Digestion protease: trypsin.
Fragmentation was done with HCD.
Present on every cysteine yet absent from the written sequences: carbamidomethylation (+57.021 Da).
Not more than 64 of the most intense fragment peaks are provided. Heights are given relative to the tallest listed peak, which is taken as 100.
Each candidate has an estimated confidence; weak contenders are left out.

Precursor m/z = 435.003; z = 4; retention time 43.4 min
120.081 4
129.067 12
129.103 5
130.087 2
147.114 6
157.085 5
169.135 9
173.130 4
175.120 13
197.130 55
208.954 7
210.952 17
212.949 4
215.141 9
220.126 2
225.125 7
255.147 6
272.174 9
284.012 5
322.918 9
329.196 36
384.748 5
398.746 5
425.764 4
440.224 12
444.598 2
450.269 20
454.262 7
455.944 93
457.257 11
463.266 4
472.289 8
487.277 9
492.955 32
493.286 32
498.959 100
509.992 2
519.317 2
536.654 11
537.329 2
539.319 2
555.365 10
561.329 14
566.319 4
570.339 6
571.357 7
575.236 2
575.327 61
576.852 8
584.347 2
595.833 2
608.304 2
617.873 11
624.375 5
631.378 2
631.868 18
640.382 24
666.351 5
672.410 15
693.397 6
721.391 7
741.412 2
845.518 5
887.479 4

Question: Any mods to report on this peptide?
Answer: No modifications to list.

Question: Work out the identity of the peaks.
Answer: 175.120 [y1], 215.141 [a2], 225.125 [b2-18], 255.147 [y2-17], 272.174 [y2], 329.196 [y3], 440.224 [y4-17], 454.262 [b8-18(2+)], 455.944 [y12(3+)], 457.257 [y4], 463.266 [b8(2+)], 498.959 [y13(3+)], 536.654 [y14(3+)], 570.339 [y5], 575.327 [b10-18(2+)], 576.852 [y10(2+)], 631.868 [b11-18(2+)]

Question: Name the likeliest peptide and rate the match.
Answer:
  EIEGRAIRLELQGPR: 99%